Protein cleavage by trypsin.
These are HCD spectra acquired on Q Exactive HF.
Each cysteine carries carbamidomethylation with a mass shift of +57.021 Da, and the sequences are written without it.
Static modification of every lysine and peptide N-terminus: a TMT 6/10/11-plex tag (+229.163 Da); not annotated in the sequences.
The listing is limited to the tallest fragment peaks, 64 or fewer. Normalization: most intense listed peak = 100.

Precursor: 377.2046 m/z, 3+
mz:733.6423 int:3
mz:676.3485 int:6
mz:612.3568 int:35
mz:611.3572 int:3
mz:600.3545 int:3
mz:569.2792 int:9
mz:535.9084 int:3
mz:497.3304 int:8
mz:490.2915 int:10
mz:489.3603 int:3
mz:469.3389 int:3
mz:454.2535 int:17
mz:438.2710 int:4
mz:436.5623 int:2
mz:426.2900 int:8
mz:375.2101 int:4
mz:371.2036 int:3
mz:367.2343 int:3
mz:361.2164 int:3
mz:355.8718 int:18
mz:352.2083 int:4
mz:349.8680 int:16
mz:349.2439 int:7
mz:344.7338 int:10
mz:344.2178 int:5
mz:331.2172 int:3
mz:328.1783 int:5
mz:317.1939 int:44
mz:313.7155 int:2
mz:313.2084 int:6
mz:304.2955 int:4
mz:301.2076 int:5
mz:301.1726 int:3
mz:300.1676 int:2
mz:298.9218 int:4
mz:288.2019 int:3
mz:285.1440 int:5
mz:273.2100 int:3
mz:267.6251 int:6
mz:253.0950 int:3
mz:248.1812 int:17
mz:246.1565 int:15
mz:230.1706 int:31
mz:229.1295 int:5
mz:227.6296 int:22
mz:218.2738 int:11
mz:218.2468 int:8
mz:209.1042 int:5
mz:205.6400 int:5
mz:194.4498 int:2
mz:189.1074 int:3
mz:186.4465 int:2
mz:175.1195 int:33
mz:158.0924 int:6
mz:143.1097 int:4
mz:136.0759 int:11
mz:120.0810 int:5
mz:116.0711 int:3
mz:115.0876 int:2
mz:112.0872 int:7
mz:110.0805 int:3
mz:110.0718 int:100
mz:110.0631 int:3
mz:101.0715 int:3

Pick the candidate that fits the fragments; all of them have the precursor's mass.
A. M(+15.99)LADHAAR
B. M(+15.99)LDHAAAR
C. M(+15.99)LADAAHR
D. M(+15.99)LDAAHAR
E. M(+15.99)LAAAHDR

The answer is A. Matched b and y ions stand at 9 for A, 4 for B, 7 for C, 6 for D and 4 for E.

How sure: 99%
Ions assigned: {"110.07": "imm. H", "112.09": "imm. R-NH3", "158.09": "y1-NH3", "175.12": "y1", "209.10": "internal HA", "227.63": "y4^2", "229.13": "y2-NH3", "230.17": "whole tag", "246.16": "y2", "253.10": "internal DH", "285.14": "y5^2", "300.17": "y3-NH3", "317.19": "y3", "355.87": "prec-CH4SO^3", "371.20": "prec-H2O^3", "426.29": "b2-CH4SO", "454.25": "y4", "490.29": "b2", "497.33": "b3-CH4SO", "569.28": "y5", "612.36": "b4-CH4SO", "676.35": "b4"}